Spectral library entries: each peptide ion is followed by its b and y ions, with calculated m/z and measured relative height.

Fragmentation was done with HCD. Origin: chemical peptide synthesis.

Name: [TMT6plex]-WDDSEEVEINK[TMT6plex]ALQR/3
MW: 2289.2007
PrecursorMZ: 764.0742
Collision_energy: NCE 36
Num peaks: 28
175.119 100 y1
303.178 17 y2
416.262 33 y3
479.803 7 y6++
487.299 22 y4
531.276 47 b2
536.345 45 y7++
600.867 22 y8++
646.303 84 b3
650.401 43 y9++
714.922 31 y10++
779.444 14 y11++
822.960 66 y12++
844.557 10 y5
862.378 48 b5
880.473 52 y13++
902.462 17 b11++
937.987 60 y14++
958.600 36 y6
991.421 95 b6
994.522 19 b13++
1058.552 60 b14++
1071.684 21 y7
1090.489 21 b7
1200.726 36 y8
1219.532 40 b8
1299.795 16 y9
1332.616 7 b9

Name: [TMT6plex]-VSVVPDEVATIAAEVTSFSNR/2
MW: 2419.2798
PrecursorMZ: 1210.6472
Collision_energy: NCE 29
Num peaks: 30
175.119 3 y1
329.239 20 b1
376.194 2 y3
416.271 13 b2
515.339 50 b3
523.262 2 y4
610.294 3 y5
614.407 100 b4
711.342 4 y6
711.460 1 b5
810.410 6 y7
826.487 19 b6
939.453 4 y8
955.530 7 b7
1010.490 5 y9
1054.598 7 b8
1081.527 12 y10
1125.635 5 b9
1194.611 5 y11
1226.683 3 b10
1295.659 7 y12
1339.767 4 b11
1366.696 10 y13
1410.804 2 b12
1465.765 6 y14
1481.841 2 b13
1594.807 16 y15
1610.884 4 b14
1806.887 55 y17
1905.955 9 y18

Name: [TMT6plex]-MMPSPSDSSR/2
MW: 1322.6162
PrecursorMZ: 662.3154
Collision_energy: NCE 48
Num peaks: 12
175.119 54 y1
262.151 10 y2
349.183 83 y3
361.211 100 b1
492.251 45 b2
551.242 2 y5
589.304 3 b3
676.336 15 b4
735.327 2 y7
832.380 9 y8
963.420 3 y9
975.448 1 b7

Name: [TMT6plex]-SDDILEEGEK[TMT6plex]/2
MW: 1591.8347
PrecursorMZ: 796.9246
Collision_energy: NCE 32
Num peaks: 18
317.202 10 b1
376.276 33 y1
432.229 35 b2
505.318 7 y2
547.256 100 b3
562.340 39 y3
660.340 30 b4
691.382 28 y4
773.424 27 b5
820.425 25 y5
902.467 28 b6
933.509 25 y6
1031.509 22 b7
1046.593 37 y7
1088.531 6 b8
1161.620 17 y8
1217.573 14 b9
1276.647 7 y9

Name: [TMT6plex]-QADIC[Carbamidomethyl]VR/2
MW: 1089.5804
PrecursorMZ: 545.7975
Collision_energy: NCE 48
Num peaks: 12
175.119 64 y1
274.155 1 y4++
274.187 11 y2
358.229 24 b1
429.266 14 b2
434.218 7 y3
544.293 100 b3
547.302 44 y4
657.377 15 b4
662.329 3 y5
733.366 6 y6
817.408 4 b5

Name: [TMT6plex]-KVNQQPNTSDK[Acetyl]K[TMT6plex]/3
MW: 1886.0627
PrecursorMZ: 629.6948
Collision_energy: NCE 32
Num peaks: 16
286.192 15 b3++
350.221 40 b4++
376.276 38 y1
414.250 16 b5++
457.334 62 b2
530.795 89 y7++
546.381 36 y2
570.322 7 b8++
571.377 44 b3
661.408 34 y3
699.435 30 b4
748.440 33 y4
827.494 83 b5
849.488 27 y5
963.531 8 y6
1060.584 100 y7

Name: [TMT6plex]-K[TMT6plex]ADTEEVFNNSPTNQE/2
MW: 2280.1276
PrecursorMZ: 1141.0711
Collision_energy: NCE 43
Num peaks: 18
148.060 3 y1
276.119 14 y2
390.162 10 y3
491.210 3 y4
587.428 76 b1
588.262 16 y5
658.465 19 b2
689.885 16 b8++
746.906 13 b9++
773.492 100 b3
803.927 3 b10++
847.443 2 b11++
874.540 13 b4
1003.582 40 b5
1132.625 59 b6
1231.693 19 b7
1378.762 3 b8
1492.805 5 b9

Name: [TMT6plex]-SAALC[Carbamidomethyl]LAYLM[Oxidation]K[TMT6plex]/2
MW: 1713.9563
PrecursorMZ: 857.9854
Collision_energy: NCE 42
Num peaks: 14
317.202 76 b1
376.276 58 y1
388.239 93 b2
459.276 100 b3
523.311 3 y2
572.361 55 b4
636.395 2 y3
732.391 58 b5
799.459 1 y4
845.475 32 b6
870.496 1 y5
916.512 45 b7
1079.576 18 b8
1192.660 5 b9

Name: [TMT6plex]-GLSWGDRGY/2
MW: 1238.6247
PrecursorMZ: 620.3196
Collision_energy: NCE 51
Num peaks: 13
182.081 42 y1
239.103 18 y2
287.192 100 b1
395.204 50 y3
400.276 67 b2
487.308 63 b3
501.272 1 b7++
567.252 6 y5
673.387 4 b4
730.409 4 b5
753.331 3 y6
840.363 3 y7
845.435 8 b6